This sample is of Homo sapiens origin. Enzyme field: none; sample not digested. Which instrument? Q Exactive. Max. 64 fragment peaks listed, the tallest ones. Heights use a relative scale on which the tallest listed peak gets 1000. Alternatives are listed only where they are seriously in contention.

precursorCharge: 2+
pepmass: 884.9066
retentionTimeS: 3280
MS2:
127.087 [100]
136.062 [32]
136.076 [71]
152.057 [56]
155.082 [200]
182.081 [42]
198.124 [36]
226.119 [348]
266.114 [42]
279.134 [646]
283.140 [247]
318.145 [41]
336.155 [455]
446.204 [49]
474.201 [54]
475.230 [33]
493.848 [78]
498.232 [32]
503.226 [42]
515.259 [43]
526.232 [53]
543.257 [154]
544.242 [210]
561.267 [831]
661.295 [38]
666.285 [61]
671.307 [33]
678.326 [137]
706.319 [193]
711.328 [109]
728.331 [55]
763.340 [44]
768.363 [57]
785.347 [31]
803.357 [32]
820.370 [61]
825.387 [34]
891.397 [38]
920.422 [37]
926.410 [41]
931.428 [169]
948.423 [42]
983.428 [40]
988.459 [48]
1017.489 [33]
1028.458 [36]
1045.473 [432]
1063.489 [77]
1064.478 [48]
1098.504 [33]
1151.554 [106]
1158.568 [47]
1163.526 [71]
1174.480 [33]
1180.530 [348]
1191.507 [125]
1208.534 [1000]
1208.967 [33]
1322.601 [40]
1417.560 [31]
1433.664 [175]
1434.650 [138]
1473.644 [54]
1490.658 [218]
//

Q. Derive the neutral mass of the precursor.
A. Take the m/z, subtract 1.00728, multiply what remains by 2, and you get 1767.799 Da.

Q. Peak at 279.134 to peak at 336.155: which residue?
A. Gap 57.021: glycine (G), residue mass 57.021.

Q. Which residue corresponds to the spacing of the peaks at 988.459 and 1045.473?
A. The gap equals 57.014 and corresponds to glycine (G), which has a residue mass of 57.021.

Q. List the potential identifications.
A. YPQGPYPQGGYPQGPY, almost certain

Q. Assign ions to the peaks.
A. 127.087 (int(GP-28)), 136.076 (imm. Y), 155.082 (int(GP)), 182.081 (y1), 198.124 (int(PQ-28)), 226.119 (int(PQ)), 279.134 (y2), 283.140 (int(PQG)), 318.145 (y3-18), 336.155 (y3), 446.204 (b4), 503.226 (int(PQGGY)), 515.259 (a5), 526.232 (b5-17), 543.257 (b5), 544.242 (y5-17), 561.267 (y5), 678.326 (a6), 706.319 (b6), 931.428 (b8), 988.459 (b9), 1028.458 (b10-17), 1045.473 (b10), 1063.489 (y10), 1191.507 (b11-17), 1208.534 (b11), 1433.664 (b13), 1473.644 (b14-17), 1490.658 (b14)